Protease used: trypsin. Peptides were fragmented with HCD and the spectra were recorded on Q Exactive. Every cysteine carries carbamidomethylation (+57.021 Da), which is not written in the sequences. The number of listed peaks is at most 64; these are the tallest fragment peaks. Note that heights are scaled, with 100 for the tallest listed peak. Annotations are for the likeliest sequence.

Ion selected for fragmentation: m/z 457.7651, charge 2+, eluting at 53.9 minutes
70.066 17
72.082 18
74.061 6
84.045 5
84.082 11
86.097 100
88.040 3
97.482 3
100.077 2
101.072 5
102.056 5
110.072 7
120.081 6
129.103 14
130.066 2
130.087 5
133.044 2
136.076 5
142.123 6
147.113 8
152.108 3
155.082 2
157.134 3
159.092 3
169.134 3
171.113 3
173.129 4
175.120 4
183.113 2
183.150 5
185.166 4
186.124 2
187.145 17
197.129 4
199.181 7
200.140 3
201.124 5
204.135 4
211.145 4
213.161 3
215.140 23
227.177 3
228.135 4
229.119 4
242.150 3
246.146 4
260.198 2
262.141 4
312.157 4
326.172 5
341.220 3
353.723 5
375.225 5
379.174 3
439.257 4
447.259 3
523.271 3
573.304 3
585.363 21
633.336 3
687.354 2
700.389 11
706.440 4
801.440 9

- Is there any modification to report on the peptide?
  No modifications to list.

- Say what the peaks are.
  imm(P) at 70.066; imm(T) at 74.061; imm(K-NH3) at 84.082; imm(L/I) at 86.097; imm(D) at 88.040; y1-H2O at 129.103; y1-NH3 at 130.087; y1 at 147.113; internal PI-CO at 183.150; a2 at 187.145; b2-H2O at 197.129; internal II-CO at 199.181; internal ID-CO at 201.124; internal PI at 211.145; b2 at 215.140; internal II at 227.177; internal ID at 229.119; y2 at 262.141; b3-H2O at 312.157; internal DPI at 326.172; y3 at 375.225; internal DPII at 439.257; y5 at 585.363; y6 at 700.389; y7 at 801.440

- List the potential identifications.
  LTDPIIDK (very strong, 99%)

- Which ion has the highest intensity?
  At m/z 86.097 the ion is imm(L/I), which denotes the immonium ion of leucine or isoleucine.

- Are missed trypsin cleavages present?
  Missed cleavages: none.

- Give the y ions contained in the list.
  y1, y2, y3, y5, y6 and y7.